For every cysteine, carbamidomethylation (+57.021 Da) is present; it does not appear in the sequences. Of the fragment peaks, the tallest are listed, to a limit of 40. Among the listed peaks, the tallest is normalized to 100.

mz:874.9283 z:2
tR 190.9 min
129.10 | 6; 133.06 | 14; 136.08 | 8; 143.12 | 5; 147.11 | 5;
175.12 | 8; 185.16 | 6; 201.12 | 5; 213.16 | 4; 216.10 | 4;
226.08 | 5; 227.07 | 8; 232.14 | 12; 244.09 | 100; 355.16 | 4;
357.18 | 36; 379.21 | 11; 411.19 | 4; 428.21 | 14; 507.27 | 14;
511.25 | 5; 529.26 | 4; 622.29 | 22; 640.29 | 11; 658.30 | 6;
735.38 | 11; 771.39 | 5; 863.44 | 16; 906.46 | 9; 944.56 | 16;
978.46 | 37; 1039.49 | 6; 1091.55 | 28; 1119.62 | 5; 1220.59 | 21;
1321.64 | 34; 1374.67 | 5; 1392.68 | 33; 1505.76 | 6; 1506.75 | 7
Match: DQIATEIDQIDQFGR
Confidence: confident
Alternatives: -
Mods: none
Calculated mass: 1747.8377 Da
Precursor mass error: +2.5 ppm
Share of listed intensity explained: 82%
Cleavages seen: 13 of 14
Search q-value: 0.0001
Order not shown by the fragments: D1-Q2
Peak labels: 175.12 -> y1, 216.10 -> a2, 226.08 -> b2-H2O, 227.07 -> b2-NH3, 232.14 -> y2, 244.09 -> b2, 357.18 -> b3, 379.21 -> y3, 411.19 -> b4-NH3, 428.21 -> b4, 507.27 -> y4, 511.25 -> b5-H2O, 529.26 -> b5, 622.29 -> y5, 640.29 -> b6-H2O, 658.30 -> b6, 735.38 -> y6, 771.39 -> b7, 863.44 -> y7, 978.46 -> y8, 1091.55 -> y9, 1220.59 -> y10, 1321.64 -> y11, 1374.67 -> y12-H2O, 1392.68 -> y12, 1505.76 -> y13

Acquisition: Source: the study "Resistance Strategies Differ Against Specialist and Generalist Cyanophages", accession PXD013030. The sample: organism: Synechococcus; treatment: cyanophage infection. Cleavage enzyme: trypsin. The instrument in this experiment was Q Exactive; ions were fragmented by HCD.